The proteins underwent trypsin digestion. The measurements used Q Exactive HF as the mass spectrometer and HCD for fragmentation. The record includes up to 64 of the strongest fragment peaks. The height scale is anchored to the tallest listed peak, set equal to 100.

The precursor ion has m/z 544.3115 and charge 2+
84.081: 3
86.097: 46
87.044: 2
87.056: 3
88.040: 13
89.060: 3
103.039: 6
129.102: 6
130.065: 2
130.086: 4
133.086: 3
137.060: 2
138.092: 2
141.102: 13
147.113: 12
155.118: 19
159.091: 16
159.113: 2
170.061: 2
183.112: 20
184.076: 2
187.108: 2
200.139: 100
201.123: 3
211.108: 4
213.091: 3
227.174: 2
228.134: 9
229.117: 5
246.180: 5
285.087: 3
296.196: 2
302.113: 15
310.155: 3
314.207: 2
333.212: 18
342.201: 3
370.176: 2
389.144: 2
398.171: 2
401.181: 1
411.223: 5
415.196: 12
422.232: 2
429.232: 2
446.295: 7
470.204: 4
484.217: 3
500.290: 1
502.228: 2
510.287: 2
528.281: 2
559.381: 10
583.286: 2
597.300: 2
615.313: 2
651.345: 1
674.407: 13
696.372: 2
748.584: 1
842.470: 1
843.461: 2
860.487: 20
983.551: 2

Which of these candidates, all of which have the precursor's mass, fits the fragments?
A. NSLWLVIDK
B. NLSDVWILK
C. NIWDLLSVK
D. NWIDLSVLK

C.

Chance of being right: 99%
Annotation:
- 84.081: imm K-NH3
- 86.097: imm L/I
- 87.056: a1
- 88.040: imm D
- 129.102: y1-H2O
- 130.086: y1-NH3
- 147.113: y1
- 159.091: imm W
- 159.113: internal SV-CO
- 183.112: internal LS-H2O
- 187.108: internal SV
- 200.139: a2
- 201.123: internal LS
- 211.108: b2-NH3
- 227.174: internal LL
- 228.134: b2
- 229.117: internal DL
- 246.180: y2
- 296.196: internal LLS-H2O
- 302.113: internal WD
- 314.207: internal LLS
- 333.212: y3
- 342.201: internal DLL
- 415.196: internal IWD
- 422.232: y7-NH3++
- 429.232: internal DLLS
- 446.295: y4
- 528.281: internal IWDL
- 559.381: y5
- 674.407: y6
- 842.470: y7-H2O
- 843.461: y7-NH3
- 860.487: y7